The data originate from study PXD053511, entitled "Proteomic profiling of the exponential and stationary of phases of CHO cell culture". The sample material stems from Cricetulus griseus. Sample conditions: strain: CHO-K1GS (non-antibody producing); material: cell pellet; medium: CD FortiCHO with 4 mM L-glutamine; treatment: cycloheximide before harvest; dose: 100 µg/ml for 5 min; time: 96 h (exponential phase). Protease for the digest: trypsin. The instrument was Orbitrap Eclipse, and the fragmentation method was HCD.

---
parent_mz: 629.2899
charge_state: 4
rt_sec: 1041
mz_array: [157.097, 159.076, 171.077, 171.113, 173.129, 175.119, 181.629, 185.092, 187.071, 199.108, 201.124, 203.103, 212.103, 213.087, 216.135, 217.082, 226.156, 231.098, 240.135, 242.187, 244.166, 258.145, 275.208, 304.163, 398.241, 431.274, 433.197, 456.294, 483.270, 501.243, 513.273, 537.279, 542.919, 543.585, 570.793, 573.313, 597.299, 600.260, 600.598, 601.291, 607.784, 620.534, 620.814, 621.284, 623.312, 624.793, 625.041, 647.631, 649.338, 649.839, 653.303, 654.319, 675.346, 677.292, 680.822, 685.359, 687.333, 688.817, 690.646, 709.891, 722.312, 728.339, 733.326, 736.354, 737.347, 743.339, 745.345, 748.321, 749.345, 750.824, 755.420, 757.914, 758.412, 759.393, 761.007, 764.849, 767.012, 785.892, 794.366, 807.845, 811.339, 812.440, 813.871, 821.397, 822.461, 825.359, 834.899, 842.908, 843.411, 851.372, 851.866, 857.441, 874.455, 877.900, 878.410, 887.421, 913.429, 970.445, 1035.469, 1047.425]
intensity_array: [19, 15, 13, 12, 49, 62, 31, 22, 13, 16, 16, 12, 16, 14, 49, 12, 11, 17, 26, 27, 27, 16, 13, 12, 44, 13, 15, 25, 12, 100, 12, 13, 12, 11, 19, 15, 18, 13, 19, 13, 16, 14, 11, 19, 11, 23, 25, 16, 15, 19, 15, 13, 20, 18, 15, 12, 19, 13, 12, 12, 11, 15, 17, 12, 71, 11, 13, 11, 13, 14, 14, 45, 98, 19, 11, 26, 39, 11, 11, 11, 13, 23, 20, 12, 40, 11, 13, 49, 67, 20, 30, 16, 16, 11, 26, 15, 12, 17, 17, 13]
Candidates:
  SKTEENAGAHEEAESSVEKPNDR (99%)
Monoisotopic mass: 2513.1266 Da
Precursor error: +1.5 ppm
Bonds covered: 11 of 22
Protein match: ATP-dependent RNA helicase (Ddx18, A0A9J7JSD0)
Residues: 126-148
Species: Cricetulus griseus
Measured neutral mass: 2513.130 Da
Residues whose order the peaks leave open: S1-K2, G8-A9, E12-S16, V17-K19, P20-D22
Labelled peaks:
175.119	y1
501.243	y4
857.441	y7
680.822	y12 2+
745.345	y13 2+
813.871	y14 2+
542.919	y14 3+
877.900	y16 2+
913.429	y17 2+
970.445	y18 2+
733.326	y20 3+
767.012	y21 3+
216.135	b2
607.784	y11-NH3 2+
199.108	b2-NH3
624.793	precursor-H2O 4+
625.041	precursor-NH3 4+